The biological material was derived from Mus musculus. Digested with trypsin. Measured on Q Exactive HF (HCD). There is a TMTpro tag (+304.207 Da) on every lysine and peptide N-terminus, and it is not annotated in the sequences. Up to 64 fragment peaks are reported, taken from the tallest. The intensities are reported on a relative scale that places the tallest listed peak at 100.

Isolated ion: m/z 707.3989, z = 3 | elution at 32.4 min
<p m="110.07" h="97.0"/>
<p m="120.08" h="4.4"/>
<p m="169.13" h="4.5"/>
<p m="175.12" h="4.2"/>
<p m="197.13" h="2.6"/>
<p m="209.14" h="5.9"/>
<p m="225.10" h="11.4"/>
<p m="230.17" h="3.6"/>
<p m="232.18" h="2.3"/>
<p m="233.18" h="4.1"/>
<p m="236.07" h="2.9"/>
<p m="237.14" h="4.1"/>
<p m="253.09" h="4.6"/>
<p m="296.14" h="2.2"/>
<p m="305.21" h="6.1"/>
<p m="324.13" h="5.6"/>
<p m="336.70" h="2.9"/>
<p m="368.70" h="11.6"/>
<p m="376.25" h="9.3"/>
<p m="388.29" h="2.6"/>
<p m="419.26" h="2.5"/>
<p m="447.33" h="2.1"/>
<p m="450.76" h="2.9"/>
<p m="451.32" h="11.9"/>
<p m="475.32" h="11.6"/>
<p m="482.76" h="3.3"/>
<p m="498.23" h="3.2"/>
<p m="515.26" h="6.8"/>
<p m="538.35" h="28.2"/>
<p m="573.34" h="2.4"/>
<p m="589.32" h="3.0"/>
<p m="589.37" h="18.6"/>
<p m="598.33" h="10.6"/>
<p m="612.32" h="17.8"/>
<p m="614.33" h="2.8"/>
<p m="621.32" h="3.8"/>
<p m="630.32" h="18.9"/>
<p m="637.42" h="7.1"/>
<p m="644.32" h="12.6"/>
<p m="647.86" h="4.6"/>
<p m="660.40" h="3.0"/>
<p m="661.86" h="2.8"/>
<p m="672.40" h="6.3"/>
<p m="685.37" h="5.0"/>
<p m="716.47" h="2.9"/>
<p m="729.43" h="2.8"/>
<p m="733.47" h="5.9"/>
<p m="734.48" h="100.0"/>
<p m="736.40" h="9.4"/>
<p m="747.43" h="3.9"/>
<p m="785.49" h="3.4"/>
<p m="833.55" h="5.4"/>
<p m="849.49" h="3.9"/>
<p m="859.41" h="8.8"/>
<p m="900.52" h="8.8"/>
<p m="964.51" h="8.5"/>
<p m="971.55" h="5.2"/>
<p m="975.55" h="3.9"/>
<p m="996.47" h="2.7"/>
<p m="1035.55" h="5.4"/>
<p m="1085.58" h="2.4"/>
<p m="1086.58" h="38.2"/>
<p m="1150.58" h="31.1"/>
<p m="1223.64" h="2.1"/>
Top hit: AVNM[+15.9949]LDADHVPVSK
Chance of being right: 99%
Next best: none in contention
Elemental formula: C80[13C]14H156N20[15N]4O28S | Calculated monoisotopic mass: 2119.1593 Da | Precursor mass error: +7.4 ppm | Precursor neutral mass: 2119.175 Da
Labelled peaks:
y(1) 451.32
y(2) 538.35
y(3) 637.42
y(4) 734.48
y(5) 833.55
b(1) 376.25
b(2) 475.32
b(3) 589.37
b(4) 736.40
b(5) 849.49
b(6) 964.51
b(7) 1035.55
b(8) 1150.58
b(9)++ 644.32
y(4)-H2O 716.47
b(4)-CH4SO 672.40
b(5)-CH4SO 785.49
b(6)-CH4SO 900.52
b(7)-CH4SO 971.55
b(8)-CH4SO 1086.58
b(9)-CH4SO 1223.64
a(2) 447.33
internal VP-CO 169.13
internal VP 197.13
internal HV-CO 209.14
internal DH-CO 225.10
internal HV 237.14
internal DH 253.09
internal ADH 324.13
imm. H 110.07
tag ion 305.21